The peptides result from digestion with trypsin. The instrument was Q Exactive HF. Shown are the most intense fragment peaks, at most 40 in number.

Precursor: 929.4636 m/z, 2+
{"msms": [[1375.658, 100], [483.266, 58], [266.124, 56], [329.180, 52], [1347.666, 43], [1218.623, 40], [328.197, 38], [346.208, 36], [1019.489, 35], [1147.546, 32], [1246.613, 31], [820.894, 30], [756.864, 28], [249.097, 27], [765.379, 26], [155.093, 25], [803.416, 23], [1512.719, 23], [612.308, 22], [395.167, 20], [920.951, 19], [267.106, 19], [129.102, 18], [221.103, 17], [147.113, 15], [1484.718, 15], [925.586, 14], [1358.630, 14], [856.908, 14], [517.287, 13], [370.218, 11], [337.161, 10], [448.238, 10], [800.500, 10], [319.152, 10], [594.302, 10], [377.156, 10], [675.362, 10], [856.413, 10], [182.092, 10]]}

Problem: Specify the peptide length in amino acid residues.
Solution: 17 residues long.

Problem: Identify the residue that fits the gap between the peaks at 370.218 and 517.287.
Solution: The separation is 147.069, consistent with phenylalanine (F) at residue mass 147.068.

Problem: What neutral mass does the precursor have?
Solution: The m/z less the proton mass (1.00728), all multiplied by 2, is 1856.913 Da.

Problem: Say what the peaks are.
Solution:
m/z 129.10: y1-H2O
m/z 147.11: y1
m/z 249.10: int EH-H2O
m/z 266.12: int HQ
m/z 267.11: int EH
m/z 328.20: y3-H2O
m/z 329.18: y3-NH3
m/z 337.16: int HQA
m/z 346.21: y3
m/z 370.22: b4
m/z 377.16: int EHQ-H2O
m/z 395.17: int EHQ
m/z 483.27: y4
m/z 517.29: b5
m/z 594.30: y5-H2O
m/z 612.31: y5
m/z 675.36: b7
m/z 756.86: b14(2+)
m/z 803.42: b8
m/z 820.89: b15(2+)
m/z 856.41: b16(2+)
m/z 856.91: b16(2+) iso1
m/z 920.95: p-NH3(2+)
m/z 1019.49: b10
m/z 1147.55: b11
m/z 1218.62: a12
m/z 1246.61: b12
m/z 1347.67: a13
m/z 1358.63: b13-NH3
m/z 1375.66: b13
m/z 1484.72: a14
m/z 1512.72: b14

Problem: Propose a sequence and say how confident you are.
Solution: RGGVFTGQSEQVEHQAK (99%)

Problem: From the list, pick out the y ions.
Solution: y1, y3, y4 and y5.

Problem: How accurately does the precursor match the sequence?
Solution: Referenced to the computed m/z of 929.4637, the error is -0.1 ppm.